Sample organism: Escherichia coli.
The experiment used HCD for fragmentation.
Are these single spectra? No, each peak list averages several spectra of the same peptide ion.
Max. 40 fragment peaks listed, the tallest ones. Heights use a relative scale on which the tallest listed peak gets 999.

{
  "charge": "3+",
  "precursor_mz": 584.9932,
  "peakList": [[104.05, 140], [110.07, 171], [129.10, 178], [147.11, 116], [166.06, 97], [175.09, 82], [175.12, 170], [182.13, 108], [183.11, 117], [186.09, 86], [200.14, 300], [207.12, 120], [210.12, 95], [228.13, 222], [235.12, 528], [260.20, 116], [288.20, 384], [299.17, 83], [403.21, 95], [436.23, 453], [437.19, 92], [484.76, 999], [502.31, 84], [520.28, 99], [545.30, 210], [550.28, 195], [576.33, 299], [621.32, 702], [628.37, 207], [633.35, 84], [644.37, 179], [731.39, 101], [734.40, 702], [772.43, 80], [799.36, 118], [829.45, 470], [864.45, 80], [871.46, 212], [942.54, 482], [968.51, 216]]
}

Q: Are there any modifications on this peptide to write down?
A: No, nothing to report.

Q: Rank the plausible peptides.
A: EVLLKMAPHIAFPMR (confidence 99%)

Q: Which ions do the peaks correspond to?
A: y(8)++ 484.76; y(5)+ 621.32; y(6)+ 734.40; internal PH 235.12; y(7)++ 436.23; y(8)+ 968.51; y(7)+ 871.46; y(4)+ 550.28; H immonium 110.07; y(1)+ 175.12; M immonium 104.05; internal PH-CO 207.12; y(9)++ 520.28; y(3)+ 403.21; internal MAPH 437.19

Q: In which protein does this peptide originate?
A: Aerobic glycerol-3-phosphate dehydrogenase (glpD, P13035), residues 72 to 86.

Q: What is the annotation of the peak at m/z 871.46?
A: m/z 871.46: y(7)+, the last 7 residues (HIAFPMR), charge 1+.